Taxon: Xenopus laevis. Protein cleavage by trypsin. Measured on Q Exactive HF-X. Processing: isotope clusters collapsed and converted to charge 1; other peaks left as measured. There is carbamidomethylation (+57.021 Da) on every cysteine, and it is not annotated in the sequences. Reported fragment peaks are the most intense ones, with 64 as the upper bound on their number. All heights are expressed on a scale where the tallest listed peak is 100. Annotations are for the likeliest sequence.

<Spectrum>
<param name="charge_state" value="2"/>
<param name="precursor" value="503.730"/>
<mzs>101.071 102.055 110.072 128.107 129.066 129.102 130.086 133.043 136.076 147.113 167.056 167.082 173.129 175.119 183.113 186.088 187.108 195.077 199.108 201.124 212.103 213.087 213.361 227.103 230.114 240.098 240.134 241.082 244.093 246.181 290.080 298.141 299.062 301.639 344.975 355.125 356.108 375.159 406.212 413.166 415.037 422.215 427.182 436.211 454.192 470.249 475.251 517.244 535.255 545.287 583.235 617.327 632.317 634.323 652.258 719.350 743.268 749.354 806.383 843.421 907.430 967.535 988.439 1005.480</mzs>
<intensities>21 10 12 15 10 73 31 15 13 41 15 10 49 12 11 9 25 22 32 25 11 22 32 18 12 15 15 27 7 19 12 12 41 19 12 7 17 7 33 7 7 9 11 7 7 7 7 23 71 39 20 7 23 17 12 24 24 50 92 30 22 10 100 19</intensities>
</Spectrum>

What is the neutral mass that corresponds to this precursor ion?
It comes to 1005.445 Da, via (m/z − 1.00728) × 2.

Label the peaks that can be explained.
y1-H2O = 129.102, y4 = 535.255, y6 = 749.354, y1 = 147.113, y3 = 406.212, y1-NH3 = 130.086, b2-NH3 = 241.082, b6-H2O = 743.268, y4-H2O = 517.244, a1 = 101.071, b5-H2O = 583.235, y2 = 246.181, y5 = 634.323, b3-NH3 = 356.108, b2-H2O = 240.098, imm(C(cam)) = 133.043, a2 = 230.114, imm(E) = 102.055, b4-H2O = 454.192, b3-H2O = 355.125

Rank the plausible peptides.
- QEDVECVK | 99%

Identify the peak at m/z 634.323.
m/z 634.323, ion y5, the last 5 residues (VECVK), charge 1+.

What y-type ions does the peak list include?
y1, y2, y3, y4, y5 and y6.

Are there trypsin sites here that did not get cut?
None were missed.

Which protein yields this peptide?
Complement C6, gene 2 L homeolog precursor (c6.2.L, Q7ZYQ5), residues 694 to 701 (not unique: other genes encoding it, 1).